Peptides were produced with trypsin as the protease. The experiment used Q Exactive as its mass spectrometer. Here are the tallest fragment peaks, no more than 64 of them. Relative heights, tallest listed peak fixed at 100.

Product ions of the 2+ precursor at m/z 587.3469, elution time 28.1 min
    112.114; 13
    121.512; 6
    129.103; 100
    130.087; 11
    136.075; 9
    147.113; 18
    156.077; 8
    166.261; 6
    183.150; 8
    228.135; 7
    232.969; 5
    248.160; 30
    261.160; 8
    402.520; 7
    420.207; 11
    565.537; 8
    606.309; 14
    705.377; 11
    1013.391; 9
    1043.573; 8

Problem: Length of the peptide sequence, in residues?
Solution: Peptide length = 11 residues.

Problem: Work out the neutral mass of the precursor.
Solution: 1172.679 Da [(m/z − 1.00728) × 2].

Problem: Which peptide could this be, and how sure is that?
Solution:
1. KVQIVSVGDTK: high

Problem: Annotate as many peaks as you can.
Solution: 129.103 is y1-H2O; 130.087 is y1-NH3; 147.113 is y1; 248.160 is y2; 420.207 is y4; 606.309 is y6; 705.377 is y7